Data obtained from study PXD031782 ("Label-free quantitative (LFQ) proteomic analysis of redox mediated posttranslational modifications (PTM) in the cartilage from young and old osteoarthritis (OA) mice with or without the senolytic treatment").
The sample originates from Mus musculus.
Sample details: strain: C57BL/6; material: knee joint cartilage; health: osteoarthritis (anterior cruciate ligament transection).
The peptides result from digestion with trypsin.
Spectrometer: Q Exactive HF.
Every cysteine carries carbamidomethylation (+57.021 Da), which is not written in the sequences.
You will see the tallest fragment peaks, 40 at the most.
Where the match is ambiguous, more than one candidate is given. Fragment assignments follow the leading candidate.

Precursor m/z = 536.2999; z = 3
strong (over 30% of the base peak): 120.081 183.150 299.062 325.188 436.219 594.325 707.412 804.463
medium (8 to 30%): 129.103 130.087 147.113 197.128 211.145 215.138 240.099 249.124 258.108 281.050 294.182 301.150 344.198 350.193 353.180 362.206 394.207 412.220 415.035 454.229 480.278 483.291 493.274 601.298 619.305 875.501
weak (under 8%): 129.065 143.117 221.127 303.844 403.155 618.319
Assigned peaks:
120.081 immonium F
129.103 y1-H2O
130.087 y1-NH3
147.113 y1
183.150 int. PL-CO
197.128 y3^2
211.145 int. PL
215.138 int. LT
221.127 int. TF-CO
240.099 b2-H2O
249.124 int. TF
258.108 b2
294.182 y2
301.150 int. NSV
325.188 int. PLN
344.198 int. LTF-H2O
353.180 b3-H2O
362.206 int. LTF
412.220 int. PLNS
454.229 b4-H2O
480.278 y4
594.325 y5
601.298 b5-H2O
619.305 b5
707.412 y6
804.463 y7
875.501 y8
Putative peptide: EQLTFLAPLNSVFK
Conf.: 99%
Theoretical neutral mass: 1605.8766 Da; Precursor error: +0.8 ppm; Explained intensity: 73%; Cleavages seen: 10 of 13; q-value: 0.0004; From protein: Transforming growth factor-beta-induced protein ig-h3 (Tgfbi, P82198); Location: 408-421; Species: Mus musculus; Neutral mass: 1605.878 Da